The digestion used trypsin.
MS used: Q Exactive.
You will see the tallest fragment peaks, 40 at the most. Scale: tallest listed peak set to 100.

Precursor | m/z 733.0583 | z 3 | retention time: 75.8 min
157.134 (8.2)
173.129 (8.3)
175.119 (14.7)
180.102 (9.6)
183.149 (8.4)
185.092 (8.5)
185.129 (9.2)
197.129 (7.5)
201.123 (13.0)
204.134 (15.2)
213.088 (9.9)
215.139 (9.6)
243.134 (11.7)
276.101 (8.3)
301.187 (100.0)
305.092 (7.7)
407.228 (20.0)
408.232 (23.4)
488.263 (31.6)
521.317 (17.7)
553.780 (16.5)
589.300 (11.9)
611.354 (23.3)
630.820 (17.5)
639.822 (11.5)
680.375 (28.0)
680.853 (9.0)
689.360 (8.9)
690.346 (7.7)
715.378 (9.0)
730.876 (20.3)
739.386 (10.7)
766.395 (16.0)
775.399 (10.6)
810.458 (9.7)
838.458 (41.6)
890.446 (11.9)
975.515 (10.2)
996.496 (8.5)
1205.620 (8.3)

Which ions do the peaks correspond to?
y2 = 204.134, y3 = 301.187, b6 = 739.386, b7 = 838.458, b8 = 975.515, b8^2 = 488.263, b9^2 = 553.780, b10^2 = 589.300, b11^2 = 639.822, b12^2 = 689.360, b14^2 = 775.399, y12-NH3 = 1205.620, b11-H2O^2 = 630.820, b12-NH3^2 = 680.853, b13-H2O^2 = 730.876, b14-H2O^2 = 766.395, b16-H2O^2 = 890.446, a7 = 810.458, internal-TV-CO = 173.129, internal-VP = 197.129, internal-TV = 201.123

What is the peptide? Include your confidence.
WRPEAVVHMATVTAFTVPGK
Confidence: near certain
Next best: none found

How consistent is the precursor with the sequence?
That is an error of +0.8 ppm, since the calculated m/z is 733.0577.

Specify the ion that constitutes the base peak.
The signal at m/z 301.187 is annotated y3: the last 3 residues (PGK), charge 1+.

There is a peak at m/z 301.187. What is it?
The peak at m/z 301.187 is assigned to y3, which represents the last 3 residues (PGK), charge 1+.

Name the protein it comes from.
NAD-dependent epimerase/dehydratase domain-containing protein (MXAN_1595, Q1DBX6), residues 62 to 81.